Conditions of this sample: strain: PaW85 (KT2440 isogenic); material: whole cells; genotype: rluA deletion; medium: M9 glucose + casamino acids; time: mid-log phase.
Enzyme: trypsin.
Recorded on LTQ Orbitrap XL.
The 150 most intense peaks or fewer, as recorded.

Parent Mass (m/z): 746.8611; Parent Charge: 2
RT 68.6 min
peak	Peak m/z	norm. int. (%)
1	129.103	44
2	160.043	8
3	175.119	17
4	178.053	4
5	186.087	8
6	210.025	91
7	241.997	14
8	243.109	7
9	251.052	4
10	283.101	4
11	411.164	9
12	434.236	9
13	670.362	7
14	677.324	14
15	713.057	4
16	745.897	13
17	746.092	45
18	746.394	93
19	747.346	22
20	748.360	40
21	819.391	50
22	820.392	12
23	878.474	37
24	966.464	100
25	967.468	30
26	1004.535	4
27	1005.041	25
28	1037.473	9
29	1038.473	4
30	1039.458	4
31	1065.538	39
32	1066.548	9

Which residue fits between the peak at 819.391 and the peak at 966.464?
With a residue mass of 147.068, phenylalanine (F) matches the gap of 147.073.

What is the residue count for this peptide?
It contains 15 residues.

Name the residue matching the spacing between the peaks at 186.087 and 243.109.
The spacing comes out at 57.022. That corresponds to glycine (G), residue mass 57.021.

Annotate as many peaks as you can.
175.12 = y1 | 434.24 = y4 | 677.32 = y6 | 819.39 = y8 | 966.46 = y9 | 1065.54 = y10 | 186.09 = b2 | 243.11 = b3 | 283.10 = b4-NH3 | 411.16 = b5-NH3 | 820.39 = y8 isotope | 967.47 = y9 isotope | 1066.55 = y10 isotope

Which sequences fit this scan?
ANGGQVFAAQDSATR (firm)

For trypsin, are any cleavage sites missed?
It has none.

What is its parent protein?
Gluconate 2-dehydrogenase gamma subunit (PP_3384, Q88HH4), residues 149 to 163.